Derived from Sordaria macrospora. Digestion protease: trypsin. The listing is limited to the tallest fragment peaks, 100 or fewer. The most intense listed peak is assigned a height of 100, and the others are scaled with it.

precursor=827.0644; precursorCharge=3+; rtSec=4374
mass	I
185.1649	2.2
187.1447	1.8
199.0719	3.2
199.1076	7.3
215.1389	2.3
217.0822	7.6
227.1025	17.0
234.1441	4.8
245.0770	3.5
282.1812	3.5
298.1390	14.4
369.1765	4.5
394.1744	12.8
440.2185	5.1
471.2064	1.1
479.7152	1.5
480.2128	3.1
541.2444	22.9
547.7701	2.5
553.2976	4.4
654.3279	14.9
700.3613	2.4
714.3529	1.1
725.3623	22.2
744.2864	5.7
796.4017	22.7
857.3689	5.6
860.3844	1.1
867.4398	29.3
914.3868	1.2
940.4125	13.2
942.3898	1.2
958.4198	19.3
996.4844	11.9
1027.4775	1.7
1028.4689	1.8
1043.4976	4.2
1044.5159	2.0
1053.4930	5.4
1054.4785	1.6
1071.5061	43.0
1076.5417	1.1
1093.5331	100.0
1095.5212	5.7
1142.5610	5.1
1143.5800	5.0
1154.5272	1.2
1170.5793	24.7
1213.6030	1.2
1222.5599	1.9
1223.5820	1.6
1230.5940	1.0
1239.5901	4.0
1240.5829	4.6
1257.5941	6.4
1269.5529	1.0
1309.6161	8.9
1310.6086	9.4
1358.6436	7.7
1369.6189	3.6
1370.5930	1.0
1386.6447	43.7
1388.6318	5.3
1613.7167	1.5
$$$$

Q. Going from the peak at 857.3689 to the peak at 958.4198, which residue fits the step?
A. The gap amounts to 101.0509; the matching residue is threonine (T) at residue mass 101.0477.

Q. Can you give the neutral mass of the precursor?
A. Subtract 1.00728 from the m/z and multiply the result by 3: 2478.171 Da.

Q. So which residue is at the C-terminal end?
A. Lysine, symbol K.

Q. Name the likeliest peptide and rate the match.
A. DENDNRLTLVSEPEAAALFC(cam)SK
Confidence in the match: 99%

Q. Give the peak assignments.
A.
int(LT-CO): 187.1447
int(EP-CO): 199.1076
int(LT): 215.1389
a2: 217.0822
int(EP): 227.1025
y2: 234.1441
b2: 245.0770
int(PEA): 298.1390
int(PEAA): 369.1765
y3: 394.1744
b8-NH3++: 471.2064
b8++: 479.7152
y4: 541.2444
int(PEAAAL): 553.2976
y5: 654.3279
y6: 725.3623
b6: 744.2864
y7: 796.4017
b7: 857.3689
y8: 867.4398
b8-H2O: 940.4125
b8: 958.4198
y9: 996.4844
b19++: 1043.4976
b9-H2O: 1053.4930
b9-NH3: 1054.4785
b9: 1071.5061
y10: 1093.5331
b10: 1170.5793
y11: 1222.5599
b11-H2O: 1239.5901
b11-NH3: 1240.5829
b11: 1257.5941
y12: 1309.6161
y12 isotope: 1310.6086
a12: 1358.6436
b12-NH3: 1369.6189
b12: 1386.6447